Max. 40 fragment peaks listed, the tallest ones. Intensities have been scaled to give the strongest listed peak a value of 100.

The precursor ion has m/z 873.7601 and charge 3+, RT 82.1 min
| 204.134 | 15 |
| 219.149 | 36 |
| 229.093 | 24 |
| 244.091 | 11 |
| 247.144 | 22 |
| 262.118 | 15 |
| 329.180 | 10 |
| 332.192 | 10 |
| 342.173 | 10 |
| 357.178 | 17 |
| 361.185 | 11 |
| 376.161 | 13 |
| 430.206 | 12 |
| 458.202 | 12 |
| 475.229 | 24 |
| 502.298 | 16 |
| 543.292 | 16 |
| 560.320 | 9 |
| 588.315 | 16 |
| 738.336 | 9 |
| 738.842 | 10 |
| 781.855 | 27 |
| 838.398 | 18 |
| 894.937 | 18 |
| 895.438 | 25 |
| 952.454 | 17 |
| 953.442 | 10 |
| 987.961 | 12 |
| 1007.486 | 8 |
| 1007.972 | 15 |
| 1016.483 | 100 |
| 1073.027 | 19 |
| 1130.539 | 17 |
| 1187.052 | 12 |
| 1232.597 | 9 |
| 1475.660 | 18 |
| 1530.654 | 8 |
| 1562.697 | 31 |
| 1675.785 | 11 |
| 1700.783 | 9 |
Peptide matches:
1) VFNNIGADLLSGGESENREDGLQGK: 0.99
Modifications: none
Precursor mass error: +0.5 ppm
Bonds covered: 14 of 24
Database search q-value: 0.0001
Taxon: Rattus norvegicus
Measured neutral mass: 2618.258 Da
Peak labels: 204.134 = y2; 219.149 = a2; 229.093 = internal NN; 244.091 = internal EN; 247.144 = b2; 262.118 = internal FN; 332.192 = y3; 357.178 = internal IGAD; 361.185 = b3; 376.161 = internal FNN; 458.202 = b4-NH3; 475.229 = b4; 502.298 = y5; 560.320 = a5; 588.315 = b5; 738.336 = y14^2+; 738.842 = y14^2+ 13C; 781.855 = y15^2+; 838.398 = y16^2+; 894.937 = y17^2+; 895.438 = y17^2+ 13C; 952.454 = y18^2+; 987.961 = y19^2+; 1007.486 = y20-H2O^2+; 1007.972 = y20-NH3^2+; 1016.483 = y20^2+; 1073.027 = y21^2+; 1187.052 = y23^2+; 1232.597 = y11; 1475.660 = y14; 1562.697 = y15; 1675.785 = y16; 1700.783 = b17-NH3

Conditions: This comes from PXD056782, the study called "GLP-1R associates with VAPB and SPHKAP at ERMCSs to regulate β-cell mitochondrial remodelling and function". The sample material stems from Rattus norvegicus. Conditions of this sample: material: beta cell line (insulinoma cells); extract: anti-FLAG co-immunoprecipitate, on-bead tryptic digest. The protein sample was treated with trypsin for digestion. Acquisition details: instrument Q Exactive, fragmentation HCD.